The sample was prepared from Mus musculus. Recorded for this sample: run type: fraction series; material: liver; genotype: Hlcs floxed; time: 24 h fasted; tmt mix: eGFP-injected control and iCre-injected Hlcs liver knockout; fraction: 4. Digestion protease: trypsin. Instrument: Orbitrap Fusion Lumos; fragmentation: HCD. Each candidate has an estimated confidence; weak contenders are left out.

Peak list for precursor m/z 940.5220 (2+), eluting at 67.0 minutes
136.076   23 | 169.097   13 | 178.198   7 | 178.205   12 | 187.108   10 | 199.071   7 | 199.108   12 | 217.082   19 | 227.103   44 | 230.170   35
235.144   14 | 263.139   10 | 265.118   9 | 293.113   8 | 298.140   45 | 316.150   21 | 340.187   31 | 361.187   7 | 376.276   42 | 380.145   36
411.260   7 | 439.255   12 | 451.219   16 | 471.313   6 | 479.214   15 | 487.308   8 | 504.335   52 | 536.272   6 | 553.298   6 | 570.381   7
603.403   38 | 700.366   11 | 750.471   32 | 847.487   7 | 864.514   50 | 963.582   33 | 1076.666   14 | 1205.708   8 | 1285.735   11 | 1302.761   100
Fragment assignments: 376.276: y1 | 504.335: y2 | 603.403: y3 | 750.471: y4 | 864.514: y5 | 963.582: y6 | 1076.666: y7 | 1205.708: y8 | 1302.761: y9 | 187.108: b2 | 316.150: b3 | 479.214: b4 | 487.308: y2-17 | 1285.735: y9-17 | 169.097: b2-18 | 298.140: b3-18 | 451.219: a4 | 199.071: internal SE-18 | 199.108: internal PE-28 | 217.082: internal SE | 227.103: internal PE | 235.144: internal YV-28 | 263.139: internal YV | 265.118: internal EY-28 | 293.113: internal EY | 340.187: internal PEI | 361.187: internal VNF | 380.145: internal SEY | 439.255: internal VPEI | 553.298: internal PEIVN | 700.366: internal PEIVNF | 136.076: imm. Y | 230.170: tag ion
Matches: {"VSEYVPEIVNFVQK(tmt)": 0.99}
Mods: a TMT 6/10/11-plex tag on K14 | Monoisotopic mass: 1879.0294 Da | Error: +0.0 ppm | Share of listed intensity explained: 94% | Protein match: Cysteine--tRNA ligase, cytoplasmic (Cars1, Q9ER72) | Organism: Mus musculus | Measured neutral mass: 1879.029 Da | Stretches of unproven order: V1-S2